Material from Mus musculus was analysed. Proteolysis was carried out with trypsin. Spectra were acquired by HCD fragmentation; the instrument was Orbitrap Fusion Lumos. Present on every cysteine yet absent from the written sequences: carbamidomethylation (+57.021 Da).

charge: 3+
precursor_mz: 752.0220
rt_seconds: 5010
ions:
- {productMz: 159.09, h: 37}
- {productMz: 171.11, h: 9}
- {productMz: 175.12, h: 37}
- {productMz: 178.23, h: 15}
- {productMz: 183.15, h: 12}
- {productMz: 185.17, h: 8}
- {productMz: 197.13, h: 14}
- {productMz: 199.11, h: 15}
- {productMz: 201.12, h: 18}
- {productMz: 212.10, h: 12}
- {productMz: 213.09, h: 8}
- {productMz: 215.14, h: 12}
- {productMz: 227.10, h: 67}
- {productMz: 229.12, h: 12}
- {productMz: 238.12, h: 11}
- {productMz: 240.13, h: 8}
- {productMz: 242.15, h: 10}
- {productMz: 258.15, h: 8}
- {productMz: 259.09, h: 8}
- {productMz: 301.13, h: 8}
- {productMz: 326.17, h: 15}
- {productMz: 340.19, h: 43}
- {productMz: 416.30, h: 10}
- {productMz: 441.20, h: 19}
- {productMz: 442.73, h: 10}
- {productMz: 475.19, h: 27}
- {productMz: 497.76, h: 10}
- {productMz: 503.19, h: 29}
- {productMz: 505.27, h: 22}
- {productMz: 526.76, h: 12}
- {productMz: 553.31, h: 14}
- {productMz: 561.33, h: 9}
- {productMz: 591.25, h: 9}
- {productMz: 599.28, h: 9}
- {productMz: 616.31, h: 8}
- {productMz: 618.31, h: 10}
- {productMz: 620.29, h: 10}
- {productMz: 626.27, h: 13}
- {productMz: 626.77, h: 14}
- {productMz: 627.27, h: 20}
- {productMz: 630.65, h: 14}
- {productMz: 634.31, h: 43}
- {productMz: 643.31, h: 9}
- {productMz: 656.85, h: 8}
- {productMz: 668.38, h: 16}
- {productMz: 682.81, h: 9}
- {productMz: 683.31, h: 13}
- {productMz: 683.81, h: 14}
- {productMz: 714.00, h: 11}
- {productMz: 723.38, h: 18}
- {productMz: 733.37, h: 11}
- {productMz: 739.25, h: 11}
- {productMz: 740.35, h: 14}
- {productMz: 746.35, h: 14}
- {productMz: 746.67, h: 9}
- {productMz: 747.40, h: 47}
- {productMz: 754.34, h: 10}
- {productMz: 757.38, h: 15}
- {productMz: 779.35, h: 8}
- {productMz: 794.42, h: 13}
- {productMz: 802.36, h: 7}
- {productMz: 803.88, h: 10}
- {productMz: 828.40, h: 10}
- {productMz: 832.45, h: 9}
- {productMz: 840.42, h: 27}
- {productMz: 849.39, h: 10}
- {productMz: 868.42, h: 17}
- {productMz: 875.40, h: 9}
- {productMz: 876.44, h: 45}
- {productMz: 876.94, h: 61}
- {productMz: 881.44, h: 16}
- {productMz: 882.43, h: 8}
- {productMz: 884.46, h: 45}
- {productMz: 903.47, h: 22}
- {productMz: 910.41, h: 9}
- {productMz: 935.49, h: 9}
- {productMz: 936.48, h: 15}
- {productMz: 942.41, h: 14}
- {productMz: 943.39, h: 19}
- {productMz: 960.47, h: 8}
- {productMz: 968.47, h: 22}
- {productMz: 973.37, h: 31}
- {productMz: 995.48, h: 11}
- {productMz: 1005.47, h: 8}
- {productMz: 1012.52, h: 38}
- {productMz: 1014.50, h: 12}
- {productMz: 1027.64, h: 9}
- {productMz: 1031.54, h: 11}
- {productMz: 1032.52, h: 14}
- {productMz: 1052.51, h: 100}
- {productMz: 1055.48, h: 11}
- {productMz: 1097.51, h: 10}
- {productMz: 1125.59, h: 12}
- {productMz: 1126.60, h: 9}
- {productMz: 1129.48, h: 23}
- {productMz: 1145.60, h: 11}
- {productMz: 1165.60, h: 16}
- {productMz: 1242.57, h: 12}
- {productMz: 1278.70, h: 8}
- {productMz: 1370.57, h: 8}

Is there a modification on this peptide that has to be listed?
No, none to report.

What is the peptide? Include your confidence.
DSYHPLDDWIQHIETTQR [very high, 99%]

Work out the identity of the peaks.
[(159.09, "imm. W"), (175.12, "y1"), (326.17, "int PLD"), (441.20, "int PLDD"), (442.73, "y7²⁺"), (475.19, "a4"), (497.76, "y8-H2O²⁺"), (503.19, "b4"), (505.27, "y4"), (616.31, "y5-H2O"), (634.31, "y5"), (746.35, "p-NH3³⁺"), (747.40, "y6"), (754.34, "b12²⁺"), (802.36, "b13-NH3²⁺"), (875.40, "b14²⁺"), (876.44, "y14²⁺"), (876.94, "y14²⁺ isotope"), (884.46, "y7"), (943.39, "b8"), (995.48, "y8-NH3"), (1012.52, "y8"), (1125.59, "y9")]